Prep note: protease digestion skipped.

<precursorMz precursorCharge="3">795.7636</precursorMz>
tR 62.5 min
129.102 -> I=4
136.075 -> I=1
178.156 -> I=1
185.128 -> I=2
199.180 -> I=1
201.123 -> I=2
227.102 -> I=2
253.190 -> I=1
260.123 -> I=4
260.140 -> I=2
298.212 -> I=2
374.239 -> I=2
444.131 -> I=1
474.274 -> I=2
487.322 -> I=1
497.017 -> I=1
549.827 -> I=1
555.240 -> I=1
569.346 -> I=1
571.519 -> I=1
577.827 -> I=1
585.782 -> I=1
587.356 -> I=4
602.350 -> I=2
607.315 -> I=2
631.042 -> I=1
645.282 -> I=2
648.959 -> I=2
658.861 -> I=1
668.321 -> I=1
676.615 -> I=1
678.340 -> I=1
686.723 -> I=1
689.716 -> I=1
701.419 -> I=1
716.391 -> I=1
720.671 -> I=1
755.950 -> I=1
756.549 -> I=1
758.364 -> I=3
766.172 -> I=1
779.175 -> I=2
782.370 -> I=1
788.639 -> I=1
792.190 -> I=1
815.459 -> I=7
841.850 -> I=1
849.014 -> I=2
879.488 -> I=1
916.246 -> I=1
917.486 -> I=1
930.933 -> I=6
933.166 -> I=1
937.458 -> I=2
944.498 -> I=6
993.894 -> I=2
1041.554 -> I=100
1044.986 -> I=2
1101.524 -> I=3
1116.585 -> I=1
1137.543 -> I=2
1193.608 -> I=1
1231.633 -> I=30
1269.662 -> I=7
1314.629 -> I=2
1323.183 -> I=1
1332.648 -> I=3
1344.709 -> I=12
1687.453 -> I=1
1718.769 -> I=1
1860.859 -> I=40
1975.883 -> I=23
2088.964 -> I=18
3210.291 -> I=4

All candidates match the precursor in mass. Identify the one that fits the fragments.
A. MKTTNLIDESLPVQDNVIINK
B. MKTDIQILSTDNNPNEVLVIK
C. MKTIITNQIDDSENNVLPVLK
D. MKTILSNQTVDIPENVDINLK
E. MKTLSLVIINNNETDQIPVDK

Option D, MKTILSNQTVDIPENVDINLK.

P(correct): 99%
Ions assigned:
| m/z | ion |
|---|---|
| 129.102 | y1-H2O |
| 201.123 | int LS |
| 227.102 | int PE |
| 260.140 | b2 |
| 374.239 | y3 |
| 474.274 | b4 |
| 487.322 | y4 |
| 555.240 | int PENVD |
| 569.346 | b5-H2O |
| 577.827 | y10 2+ |
| 587.356 | b5 |
| 602.350 | y5 |
| 607.315 | b11-H2O 2+ |
| 668.321 | int PENVDI |
| 701.419 | y6 |
| 815.459 | y7 |
| 944.498 | y8 |
| 1041.554 | y9 |
| 1231.633 | b11 |
| 1269.662 | y11 |
| 1344.709 | b12 |